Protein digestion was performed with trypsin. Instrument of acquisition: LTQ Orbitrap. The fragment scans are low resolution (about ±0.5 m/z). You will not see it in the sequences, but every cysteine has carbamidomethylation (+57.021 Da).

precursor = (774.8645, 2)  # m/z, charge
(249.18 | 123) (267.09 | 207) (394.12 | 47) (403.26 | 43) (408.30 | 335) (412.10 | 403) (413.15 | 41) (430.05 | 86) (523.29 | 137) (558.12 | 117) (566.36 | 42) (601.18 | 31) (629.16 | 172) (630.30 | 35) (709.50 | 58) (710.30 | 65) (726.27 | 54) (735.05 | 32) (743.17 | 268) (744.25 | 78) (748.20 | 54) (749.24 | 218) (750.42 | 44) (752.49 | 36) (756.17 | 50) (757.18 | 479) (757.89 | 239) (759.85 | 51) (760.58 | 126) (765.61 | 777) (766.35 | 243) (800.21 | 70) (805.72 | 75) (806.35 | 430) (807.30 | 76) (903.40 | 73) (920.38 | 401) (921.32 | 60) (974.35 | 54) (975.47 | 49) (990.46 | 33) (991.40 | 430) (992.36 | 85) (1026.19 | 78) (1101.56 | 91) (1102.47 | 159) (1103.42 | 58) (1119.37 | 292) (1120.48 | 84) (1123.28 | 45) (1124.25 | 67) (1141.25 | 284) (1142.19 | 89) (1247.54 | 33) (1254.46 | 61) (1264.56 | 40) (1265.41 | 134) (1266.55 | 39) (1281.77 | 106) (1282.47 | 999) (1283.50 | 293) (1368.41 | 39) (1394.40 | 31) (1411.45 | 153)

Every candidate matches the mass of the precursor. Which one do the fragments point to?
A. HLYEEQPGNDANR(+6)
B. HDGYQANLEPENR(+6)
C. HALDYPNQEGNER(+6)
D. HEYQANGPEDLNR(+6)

Pick D, HEYQANGPEDLNR(+6). Matched fragment ions of the b and y series: 5 for A, 5 for B, 2 for C and 20 for D.

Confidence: 99%
Peak annotations:
- 267.09: b2
- 408.30: y3
- 412.10: b3-H2O
- 413.15: b3-H2O+i
- 430.05: b3
- 523.29: y4
- 558.12: b4
- 601.18: a5
- 629.16: b5
- 630.30: b5+i
- 726.27: b6-NH3
- 743.17: b6
- 744.25: b6+i
- 749.24: y6
- 750.42: y6+i
- 765.61: p-H2O^2
- 800.21: b7
- 806.35: y7
- 807.30: y7+i
- 903.40: y8-NH3
- 920.38: y8
- 921.32: y8+i
- 974.35: y9-NH3
- 991.40: y9
- 992.36: y9+i
- 1026.19: b9
- 1102.47: y10-NH3
- 1103.42: y10-NH3+i
- 1119.37: y10
- 1120.48: y10+i
- 1123.28: b10-H2O
- 1124.25: b10-NH3
- 1141.25: b10
- 1142.19: b10+i
- 1254.46: b11
- 1264.56: y11-H2O
- 1265.41: y11-NH3
- 1266.55: y11-NH3+i
- 1282.47: y11
- 1283.50: y11+i
- 1368.41: b12
- 1411.45: y12